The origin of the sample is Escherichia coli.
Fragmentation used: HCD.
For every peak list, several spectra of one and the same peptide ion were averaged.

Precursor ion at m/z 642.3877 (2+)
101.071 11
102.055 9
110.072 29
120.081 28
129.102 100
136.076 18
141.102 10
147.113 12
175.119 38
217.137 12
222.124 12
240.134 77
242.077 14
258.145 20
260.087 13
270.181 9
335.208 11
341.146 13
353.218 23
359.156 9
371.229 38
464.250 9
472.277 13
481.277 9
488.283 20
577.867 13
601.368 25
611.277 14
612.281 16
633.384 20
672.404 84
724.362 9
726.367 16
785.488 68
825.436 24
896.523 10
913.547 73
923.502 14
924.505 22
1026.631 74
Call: EKLQIALALER
Confidence: secure
Share of listed intensity explained: 59%
Bonds covered: 8 of 10
Source protein: 2-isopropylmalate synthase (leuA, P09151)
Location: 27-37
Organism: Escherichia coli
Fragment ions:
Q immonium: 101.071
a1: 102.055
y1: 175.119
b2-H2O: 240.134
b2: 258.145
b3-H2O: 353.218
b3: 371.229
b4-H2O: 481.277
y4: 488.283
y10(2+): 577.867
y5: 601.368
precursor-H2O(2+): 633.384
y6: 672.404
y7: 785.488
y8-NH3: 896.523
y8: 913.547
y9: 1026.631